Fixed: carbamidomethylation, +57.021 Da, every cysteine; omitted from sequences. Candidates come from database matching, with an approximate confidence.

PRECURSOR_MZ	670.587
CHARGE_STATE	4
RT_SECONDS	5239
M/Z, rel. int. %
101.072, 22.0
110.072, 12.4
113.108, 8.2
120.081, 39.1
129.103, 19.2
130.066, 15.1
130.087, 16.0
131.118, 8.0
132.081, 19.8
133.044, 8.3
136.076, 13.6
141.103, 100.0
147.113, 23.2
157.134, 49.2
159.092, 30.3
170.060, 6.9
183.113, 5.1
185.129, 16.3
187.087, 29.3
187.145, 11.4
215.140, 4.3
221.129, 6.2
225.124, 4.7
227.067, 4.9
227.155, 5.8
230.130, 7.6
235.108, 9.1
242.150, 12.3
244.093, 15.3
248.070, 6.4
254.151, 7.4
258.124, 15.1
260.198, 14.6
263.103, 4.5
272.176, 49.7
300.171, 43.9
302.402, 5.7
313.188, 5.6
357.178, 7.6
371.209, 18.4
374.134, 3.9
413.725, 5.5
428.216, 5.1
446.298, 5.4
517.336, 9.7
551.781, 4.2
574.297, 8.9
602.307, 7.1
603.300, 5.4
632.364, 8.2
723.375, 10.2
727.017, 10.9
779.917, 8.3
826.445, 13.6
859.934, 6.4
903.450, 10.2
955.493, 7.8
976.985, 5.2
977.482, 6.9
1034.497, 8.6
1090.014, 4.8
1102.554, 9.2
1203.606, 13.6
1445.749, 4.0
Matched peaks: 147.113 [y1 +K], 260.198 [y2 +L], 446.298 [y4 +SV], 517.336 [y5 +A], 632.364 [y6 +D], 826.445 [y8 +GH], 413.725 [y8^2], 955.493 [y9 +E], 1102.554 [y10 +F], 551.781 [y10^2], 1203.606 [y11 +T], 602.307 [y11^2], 1445.749 [y12 +K[GG]], 723.375 [y12^2], 779.917 [y13^2 +L], 859.934 [y14^2 +C], 903.450 [y15^2 +S], 976.985 [y16^2 +F], 1034.497 [y17^2 +D], 300.171 [b2 +LW], 371.209 [b3 +A], 129.103 [y1-H2O], 130.087 [y1-NH3], 215.140 [y4-NH3^2], 1090.014 [y18-NH3^2], 272.176 [a2], 157.134 [internal AL-CO], 185.129 [internal AL], 230.130 [internal WA-CO], 235.108 [internal FS], 242.150 [internal LQ], 244.093 [internal QD], 248.070 [internal SC], 258.124 [internal WA], 263.103 [internal DF], 313.188 [internal ALQ], 357.178 [internal LQD], 428.216 [internal ALQD], 101.072 [imm Q], 110.072 [imm H], 120.081 [imm F], 133.044 [imm C(cam)], 159.092 [imm W], 977.482 [y16^2 isotope]
Suggested sequence: LWALQDFSCLK[GG]TFEGHDASVLK - almost certain
Modifications: a diglycine remnant of ubiquitin on K11; Chemical formula: C121H183N31O36S; Theoretical neutral mass: 2678.3163 Da; Species: Homo sapiens; Order not shown by the fragments: L1-W2, L4-Q5, G15-H16, S19-V20

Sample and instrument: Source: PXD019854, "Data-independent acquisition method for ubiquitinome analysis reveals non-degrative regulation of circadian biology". The sample analysed here came from Homo sapiens. Sample details: strain: U2OS; material: cells; treatment: MG132 (proteasome inhibitor); dose: 10 µM; time: 4 h; medium: DMEM with 10% fetal bovine serum; extract: diGly (K-ε-GG) antibody enrichment; fraction: pool P2. The digesting enzyme was trypsin. Fragmentation: HCD; instrument: Q Exactive.